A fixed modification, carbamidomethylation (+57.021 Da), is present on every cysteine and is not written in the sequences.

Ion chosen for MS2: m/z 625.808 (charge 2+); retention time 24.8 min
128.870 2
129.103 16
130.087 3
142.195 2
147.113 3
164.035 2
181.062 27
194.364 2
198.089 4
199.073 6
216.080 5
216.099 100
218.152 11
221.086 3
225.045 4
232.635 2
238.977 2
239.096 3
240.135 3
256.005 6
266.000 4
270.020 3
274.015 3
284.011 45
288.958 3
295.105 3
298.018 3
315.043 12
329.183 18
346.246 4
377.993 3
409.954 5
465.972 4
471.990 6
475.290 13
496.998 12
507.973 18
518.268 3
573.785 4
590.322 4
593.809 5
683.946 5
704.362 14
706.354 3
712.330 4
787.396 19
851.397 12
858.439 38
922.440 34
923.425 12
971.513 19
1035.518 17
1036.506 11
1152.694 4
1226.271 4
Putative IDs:
1. SQIAM[+15.9949]NDEKAK	very strong, 99%
Chemical formula: C50H87N15O20S
Calculated monoisotopic mass: 1249.5973 Da
Share of listed intensity explained: 58%
Neutral mass: 1249.601 Da
Residues whose order the peaks leave open: S1-Q2
Marked peaks: 216.099 (b2), 858.439 (y8-CH4SO), 922.440 (y8), 787.396 (y7-CH4SO), 329.183 (b3), 1035.518 (y9), 129.103 (y1-H2O), 704.362 (y6), 475.290 (y4), 851.397 (y7), 218.152 (y2), 199.073 (b2-NH3), 593.809 (precursor-CH4SO++), 346.246 (y3), 590.322 (y5), 573.785 (y10-NH3++), 712.330 (b7-CH4SO), 198.089 (b2-H2O), 130.087 (y1-NH3), 147.113 (y1), 518.268 (y9++)

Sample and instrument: The sample material stems from Homo sapiens. The data were collected using HCD fragmentation.